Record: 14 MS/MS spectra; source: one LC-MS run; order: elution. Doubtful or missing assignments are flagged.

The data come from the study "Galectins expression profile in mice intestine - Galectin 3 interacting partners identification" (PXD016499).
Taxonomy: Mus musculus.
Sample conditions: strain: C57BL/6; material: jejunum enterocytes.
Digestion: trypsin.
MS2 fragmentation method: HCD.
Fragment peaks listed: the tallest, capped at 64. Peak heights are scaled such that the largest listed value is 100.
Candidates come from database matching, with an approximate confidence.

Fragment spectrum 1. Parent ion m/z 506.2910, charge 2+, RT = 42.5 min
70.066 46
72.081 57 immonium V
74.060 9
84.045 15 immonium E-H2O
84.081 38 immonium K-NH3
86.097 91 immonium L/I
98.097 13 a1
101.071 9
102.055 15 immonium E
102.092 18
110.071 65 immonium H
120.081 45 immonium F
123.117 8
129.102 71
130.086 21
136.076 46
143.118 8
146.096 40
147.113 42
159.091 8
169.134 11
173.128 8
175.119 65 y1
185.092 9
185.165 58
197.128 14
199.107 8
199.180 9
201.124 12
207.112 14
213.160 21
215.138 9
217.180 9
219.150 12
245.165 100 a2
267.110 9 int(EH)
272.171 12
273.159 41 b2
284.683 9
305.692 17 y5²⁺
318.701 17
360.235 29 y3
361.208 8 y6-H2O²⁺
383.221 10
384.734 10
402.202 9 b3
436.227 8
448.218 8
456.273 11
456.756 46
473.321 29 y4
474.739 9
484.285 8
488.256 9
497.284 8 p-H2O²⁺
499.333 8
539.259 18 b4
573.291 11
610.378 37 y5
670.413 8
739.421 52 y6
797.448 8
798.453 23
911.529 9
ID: [Delta:H(2)C(2)]-VFEHIGKR, 0.30
Neutral mass: 1010.567 Da

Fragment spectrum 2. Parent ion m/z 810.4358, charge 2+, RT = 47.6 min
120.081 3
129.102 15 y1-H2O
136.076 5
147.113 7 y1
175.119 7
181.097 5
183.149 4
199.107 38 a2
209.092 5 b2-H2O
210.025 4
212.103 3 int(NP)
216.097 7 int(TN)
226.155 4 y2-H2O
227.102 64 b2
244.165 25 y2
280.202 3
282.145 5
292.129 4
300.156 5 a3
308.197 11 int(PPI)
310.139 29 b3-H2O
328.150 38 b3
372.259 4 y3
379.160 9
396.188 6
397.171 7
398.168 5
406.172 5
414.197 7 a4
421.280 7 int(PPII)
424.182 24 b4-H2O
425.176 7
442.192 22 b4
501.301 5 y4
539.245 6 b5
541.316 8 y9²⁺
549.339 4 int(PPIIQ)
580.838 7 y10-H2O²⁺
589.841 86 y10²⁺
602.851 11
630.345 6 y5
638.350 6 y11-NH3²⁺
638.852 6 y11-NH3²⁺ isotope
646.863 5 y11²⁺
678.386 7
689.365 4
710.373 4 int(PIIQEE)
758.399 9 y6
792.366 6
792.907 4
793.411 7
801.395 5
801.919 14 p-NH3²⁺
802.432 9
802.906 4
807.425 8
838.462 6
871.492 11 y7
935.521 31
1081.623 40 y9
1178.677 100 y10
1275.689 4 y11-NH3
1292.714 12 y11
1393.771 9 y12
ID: [Delta:H(2)C(2)]-EATNPPIIQEEKPK, 0.85
Species: Mus musculus; Neutral mass: 1618.857 Da

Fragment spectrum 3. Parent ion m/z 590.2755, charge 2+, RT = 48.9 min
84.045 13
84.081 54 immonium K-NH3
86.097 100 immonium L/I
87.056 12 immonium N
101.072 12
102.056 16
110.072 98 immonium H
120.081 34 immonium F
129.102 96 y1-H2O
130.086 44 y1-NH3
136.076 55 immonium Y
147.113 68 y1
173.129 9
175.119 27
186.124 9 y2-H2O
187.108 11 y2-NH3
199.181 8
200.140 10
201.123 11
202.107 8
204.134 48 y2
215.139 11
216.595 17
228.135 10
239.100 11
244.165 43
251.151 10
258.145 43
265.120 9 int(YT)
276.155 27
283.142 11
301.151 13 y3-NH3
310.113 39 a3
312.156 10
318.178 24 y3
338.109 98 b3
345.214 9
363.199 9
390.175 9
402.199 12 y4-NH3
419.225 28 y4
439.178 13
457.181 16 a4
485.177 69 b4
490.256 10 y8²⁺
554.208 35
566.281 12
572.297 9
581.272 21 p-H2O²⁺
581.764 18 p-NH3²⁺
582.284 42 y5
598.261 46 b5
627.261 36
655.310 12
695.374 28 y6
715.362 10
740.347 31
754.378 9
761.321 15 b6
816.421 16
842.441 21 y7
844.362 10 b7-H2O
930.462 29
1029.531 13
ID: [Formyl]-GDHFLYTNGK, 0.90
Species: Mus musculus; Neutral mass: 1178.536 Da

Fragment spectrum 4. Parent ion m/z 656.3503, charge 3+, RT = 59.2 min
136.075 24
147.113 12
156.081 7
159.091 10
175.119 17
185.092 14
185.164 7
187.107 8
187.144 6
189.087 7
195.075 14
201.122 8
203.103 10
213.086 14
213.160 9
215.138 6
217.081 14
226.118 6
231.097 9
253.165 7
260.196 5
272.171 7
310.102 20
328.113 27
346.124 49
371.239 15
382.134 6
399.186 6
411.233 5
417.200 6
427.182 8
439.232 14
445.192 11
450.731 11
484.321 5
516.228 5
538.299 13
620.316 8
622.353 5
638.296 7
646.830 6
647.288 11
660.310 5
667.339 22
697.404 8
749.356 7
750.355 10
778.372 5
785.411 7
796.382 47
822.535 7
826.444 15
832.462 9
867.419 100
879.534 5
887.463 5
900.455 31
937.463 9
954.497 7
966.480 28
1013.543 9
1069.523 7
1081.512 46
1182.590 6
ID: no confident match
Neutral mass: 1966.029 Da

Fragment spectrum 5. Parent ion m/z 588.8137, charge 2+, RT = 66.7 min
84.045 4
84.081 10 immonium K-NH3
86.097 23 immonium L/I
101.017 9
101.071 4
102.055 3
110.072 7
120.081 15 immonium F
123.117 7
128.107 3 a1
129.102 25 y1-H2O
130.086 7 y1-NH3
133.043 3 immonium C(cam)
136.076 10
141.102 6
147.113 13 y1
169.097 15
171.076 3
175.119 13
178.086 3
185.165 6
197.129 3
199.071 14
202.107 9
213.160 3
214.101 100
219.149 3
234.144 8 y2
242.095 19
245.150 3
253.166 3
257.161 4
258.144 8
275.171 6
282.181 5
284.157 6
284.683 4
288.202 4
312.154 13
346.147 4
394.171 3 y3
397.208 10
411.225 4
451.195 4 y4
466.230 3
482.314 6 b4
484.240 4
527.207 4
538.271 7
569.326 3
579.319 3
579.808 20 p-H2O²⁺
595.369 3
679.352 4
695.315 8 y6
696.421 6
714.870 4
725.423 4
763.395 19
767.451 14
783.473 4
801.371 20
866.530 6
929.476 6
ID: [Acetyl]-LRGLPFGC[Carbamidomethyl]SK, 0.60
Neutral mass: 1175.613 Da

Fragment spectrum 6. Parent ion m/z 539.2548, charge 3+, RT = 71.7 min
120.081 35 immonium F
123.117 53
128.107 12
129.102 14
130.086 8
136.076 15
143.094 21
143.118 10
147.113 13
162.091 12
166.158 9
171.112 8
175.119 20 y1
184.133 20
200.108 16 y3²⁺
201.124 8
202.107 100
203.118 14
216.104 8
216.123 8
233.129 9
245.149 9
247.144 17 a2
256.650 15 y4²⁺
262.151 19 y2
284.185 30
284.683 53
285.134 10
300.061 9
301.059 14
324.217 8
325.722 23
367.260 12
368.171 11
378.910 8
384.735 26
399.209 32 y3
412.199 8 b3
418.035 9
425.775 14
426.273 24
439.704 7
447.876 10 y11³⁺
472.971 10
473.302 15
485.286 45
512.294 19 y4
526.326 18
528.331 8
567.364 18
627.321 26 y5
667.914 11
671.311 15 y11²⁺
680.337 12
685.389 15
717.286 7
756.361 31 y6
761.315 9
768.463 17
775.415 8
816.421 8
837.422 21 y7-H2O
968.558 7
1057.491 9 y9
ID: [Delta:H(2)C(2)]-TFHFDSVEDIHSR, 0.85
Species: Mus musculus; Neutral mass: 1614.743 Da

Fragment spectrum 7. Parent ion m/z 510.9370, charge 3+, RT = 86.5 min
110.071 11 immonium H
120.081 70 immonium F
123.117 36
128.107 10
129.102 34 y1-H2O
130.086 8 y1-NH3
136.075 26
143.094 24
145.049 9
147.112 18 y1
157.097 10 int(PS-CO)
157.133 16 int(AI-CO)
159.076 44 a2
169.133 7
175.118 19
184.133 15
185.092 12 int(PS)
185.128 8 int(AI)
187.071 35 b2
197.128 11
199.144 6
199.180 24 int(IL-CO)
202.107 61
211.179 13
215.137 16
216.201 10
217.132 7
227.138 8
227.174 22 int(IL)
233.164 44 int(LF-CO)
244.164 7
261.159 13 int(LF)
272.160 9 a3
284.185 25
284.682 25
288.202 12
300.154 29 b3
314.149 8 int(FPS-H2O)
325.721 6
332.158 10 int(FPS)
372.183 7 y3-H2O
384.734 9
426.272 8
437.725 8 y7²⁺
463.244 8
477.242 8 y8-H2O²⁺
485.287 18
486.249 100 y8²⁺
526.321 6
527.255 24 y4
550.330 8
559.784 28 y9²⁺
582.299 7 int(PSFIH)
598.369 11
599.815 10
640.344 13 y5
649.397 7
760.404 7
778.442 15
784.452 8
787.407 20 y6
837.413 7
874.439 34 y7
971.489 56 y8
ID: DAILFPSFIHS[Formyl]QK, 0.45; else DALLFPSFIHS[Formyl]QK, 0.45
These differ only by I and L, which have the same mass.
Neutral mass: 1529.789 Da

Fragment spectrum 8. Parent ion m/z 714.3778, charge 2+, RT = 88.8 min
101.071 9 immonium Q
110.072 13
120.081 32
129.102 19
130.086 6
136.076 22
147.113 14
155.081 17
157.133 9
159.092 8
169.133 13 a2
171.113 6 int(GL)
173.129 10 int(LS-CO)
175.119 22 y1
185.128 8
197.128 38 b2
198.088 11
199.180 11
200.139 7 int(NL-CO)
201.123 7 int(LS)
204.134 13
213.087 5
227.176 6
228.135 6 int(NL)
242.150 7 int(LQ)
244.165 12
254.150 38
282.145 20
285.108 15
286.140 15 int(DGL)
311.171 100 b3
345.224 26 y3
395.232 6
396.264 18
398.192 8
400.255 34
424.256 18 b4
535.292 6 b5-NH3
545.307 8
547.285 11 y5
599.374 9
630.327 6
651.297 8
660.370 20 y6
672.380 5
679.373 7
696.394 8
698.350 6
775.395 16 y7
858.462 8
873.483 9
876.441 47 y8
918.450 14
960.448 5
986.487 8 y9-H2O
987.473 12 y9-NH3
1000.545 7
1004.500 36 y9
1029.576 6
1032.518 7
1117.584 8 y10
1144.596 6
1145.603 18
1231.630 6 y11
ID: [Delta:H(2)C(2)]-IGNLQTDLSDGLR, 0.85
Species: Mus musculus; Neutral mass: 1426.741 Da

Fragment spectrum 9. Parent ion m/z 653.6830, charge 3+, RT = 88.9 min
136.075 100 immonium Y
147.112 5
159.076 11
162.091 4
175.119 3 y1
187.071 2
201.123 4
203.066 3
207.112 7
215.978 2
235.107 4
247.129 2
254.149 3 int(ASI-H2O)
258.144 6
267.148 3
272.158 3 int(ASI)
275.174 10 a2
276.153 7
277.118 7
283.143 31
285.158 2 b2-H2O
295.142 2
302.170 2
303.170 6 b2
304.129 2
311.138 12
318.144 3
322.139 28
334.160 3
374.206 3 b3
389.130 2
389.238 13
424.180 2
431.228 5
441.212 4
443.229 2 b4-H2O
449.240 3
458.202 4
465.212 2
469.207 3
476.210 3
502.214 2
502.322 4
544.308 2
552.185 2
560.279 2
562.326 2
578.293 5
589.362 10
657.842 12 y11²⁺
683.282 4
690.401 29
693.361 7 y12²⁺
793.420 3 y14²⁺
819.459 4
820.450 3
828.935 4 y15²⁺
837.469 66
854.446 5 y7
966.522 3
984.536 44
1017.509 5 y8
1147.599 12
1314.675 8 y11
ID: [Acetyl]-IFASIAPSIYGHEDIKR, 0.35
Neutral mass: 1958.027 Da

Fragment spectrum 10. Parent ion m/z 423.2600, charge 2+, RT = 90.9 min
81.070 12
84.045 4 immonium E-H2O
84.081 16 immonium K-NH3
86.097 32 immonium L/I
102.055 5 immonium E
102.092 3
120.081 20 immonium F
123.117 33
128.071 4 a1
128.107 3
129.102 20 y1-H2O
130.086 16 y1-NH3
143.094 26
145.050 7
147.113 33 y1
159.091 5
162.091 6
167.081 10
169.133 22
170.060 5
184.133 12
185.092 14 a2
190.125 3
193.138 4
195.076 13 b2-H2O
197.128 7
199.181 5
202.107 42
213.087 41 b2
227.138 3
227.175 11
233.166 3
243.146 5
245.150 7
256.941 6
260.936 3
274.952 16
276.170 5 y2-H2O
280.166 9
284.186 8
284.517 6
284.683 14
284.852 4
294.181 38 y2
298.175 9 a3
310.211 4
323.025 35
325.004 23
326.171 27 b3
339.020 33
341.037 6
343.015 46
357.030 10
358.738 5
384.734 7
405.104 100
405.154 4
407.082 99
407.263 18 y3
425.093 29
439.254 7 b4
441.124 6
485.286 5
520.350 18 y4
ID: [Delta:H(2)C(2)]-EGIILFK, 0.85
Species: Mus musculus; Neutral mass: 844.505 Da

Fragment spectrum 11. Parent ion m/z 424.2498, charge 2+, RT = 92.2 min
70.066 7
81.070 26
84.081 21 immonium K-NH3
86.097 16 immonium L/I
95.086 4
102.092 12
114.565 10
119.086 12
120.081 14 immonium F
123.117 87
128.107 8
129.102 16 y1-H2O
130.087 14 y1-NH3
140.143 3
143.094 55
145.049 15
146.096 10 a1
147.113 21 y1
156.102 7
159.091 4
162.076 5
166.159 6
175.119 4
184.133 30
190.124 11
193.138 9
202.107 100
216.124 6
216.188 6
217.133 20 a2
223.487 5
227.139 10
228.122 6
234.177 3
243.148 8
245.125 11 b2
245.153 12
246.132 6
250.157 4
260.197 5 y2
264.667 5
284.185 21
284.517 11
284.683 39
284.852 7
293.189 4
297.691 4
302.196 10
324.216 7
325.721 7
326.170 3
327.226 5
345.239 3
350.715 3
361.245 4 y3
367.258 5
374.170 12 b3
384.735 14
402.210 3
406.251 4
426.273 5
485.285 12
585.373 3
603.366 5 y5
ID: [Delta:H(2)C(2)]-FAELTLK, 0.60
Neutral mass: 846.485 Da

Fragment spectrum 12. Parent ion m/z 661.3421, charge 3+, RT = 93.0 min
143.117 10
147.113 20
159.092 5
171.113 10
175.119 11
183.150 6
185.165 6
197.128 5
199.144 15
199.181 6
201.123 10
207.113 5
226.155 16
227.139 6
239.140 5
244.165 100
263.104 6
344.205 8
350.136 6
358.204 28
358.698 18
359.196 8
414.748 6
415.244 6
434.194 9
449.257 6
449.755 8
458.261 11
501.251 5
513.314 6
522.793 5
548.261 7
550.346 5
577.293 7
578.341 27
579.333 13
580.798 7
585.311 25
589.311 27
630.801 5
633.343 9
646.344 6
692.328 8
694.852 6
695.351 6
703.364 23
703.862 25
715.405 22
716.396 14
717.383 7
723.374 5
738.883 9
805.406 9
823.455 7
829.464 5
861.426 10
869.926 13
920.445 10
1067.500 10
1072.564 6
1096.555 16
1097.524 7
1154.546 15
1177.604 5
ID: none found
Neutral mass: 1981.004 Da

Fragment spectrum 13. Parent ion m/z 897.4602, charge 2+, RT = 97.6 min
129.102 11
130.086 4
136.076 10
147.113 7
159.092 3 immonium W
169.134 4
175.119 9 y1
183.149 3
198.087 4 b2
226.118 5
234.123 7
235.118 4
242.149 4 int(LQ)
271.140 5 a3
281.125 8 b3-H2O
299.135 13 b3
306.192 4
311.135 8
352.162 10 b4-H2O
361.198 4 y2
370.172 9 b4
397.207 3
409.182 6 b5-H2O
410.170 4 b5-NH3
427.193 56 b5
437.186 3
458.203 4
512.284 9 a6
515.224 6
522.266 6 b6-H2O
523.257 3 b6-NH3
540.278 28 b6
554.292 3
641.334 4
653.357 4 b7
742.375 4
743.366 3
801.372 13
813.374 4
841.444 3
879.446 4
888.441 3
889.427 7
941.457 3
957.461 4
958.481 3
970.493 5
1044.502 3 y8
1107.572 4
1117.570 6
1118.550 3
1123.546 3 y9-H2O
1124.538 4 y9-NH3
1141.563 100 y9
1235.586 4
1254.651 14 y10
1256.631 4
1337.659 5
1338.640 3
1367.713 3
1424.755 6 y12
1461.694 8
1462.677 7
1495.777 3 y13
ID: [Delta:H(2)C(2)]-NGTAGLIPSPELQEWR, 0.80
Neutral mass: 1792.906 Da

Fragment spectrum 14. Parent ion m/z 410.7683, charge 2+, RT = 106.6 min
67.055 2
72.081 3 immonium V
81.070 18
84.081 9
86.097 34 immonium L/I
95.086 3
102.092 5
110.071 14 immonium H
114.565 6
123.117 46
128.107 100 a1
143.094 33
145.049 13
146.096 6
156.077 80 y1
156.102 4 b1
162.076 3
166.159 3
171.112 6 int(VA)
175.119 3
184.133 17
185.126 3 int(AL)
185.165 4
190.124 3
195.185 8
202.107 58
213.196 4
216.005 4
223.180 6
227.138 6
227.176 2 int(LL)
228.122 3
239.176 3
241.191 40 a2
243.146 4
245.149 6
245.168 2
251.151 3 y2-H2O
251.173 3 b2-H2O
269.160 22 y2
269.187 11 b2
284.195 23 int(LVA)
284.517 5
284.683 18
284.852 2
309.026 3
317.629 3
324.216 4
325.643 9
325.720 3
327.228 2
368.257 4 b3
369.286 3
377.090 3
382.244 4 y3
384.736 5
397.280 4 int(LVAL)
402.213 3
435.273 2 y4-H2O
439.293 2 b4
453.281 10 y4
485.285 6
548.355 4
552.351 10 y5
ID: [Acetyl]-LLVALLH, 0.90
Neutral mass: 819.522 Da